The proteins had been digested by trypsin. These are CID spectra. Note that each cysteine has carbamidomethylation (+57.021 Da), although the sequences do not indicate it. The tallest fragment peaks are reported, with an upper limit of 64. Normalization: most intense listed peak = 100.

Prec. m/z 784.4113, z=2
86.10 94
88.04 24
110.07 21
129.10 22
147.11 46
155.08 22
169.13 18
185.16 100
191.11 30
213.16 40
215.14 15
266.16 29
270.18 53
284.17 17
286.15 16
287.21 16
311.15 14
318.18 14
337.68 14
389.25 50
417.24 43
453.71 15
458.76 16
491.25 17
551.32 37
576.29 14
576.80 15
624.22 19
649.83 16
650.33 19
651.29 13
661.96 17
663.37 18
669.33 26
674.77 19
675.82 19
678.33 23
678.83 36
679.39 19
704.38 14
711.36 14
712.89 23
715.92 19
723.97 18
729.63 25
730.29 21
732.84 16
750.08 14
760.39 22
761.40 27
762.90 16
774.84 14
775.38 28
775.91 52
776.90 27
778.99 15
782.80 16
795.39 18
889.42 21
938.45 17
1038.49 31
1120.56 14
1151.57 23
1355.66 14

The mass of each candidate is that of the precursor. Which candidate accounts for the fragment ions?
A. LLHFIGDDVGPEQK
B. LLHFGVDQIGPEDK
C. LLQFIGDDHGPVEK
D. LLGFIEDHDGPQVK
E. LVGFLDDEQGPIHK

Pick E, LVGFLDDEQGPIHK.

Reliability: 99%
Identified fragments: a2 at 185.16, immonium L/I at 86.10, b3 at 270.18, parent-NH3^2 at 775.91, a4 at 389.25, y1 at 147.11, b4 at 417.24, b2 at 213.16, y5 at 551.32, y12^2 13C at 678.83, y9 at 1038.49, y2-H2O at 266.16, y12-H2O^2 at 669.33, immonium D at 88.04, y12^2 at 678.33, y10 at 1151.57, internal GP at 155.08, b7 at 760.39, immonium H at 110.07, b8 at 889.42, y6 at 679.39, y11^2 13C at 650.33, y2 at 284.17, y11^2 at 649.83, b13^2 at 711.36, y10^2 at 576.29, internal GFL at 318.18, y12 at 1355.66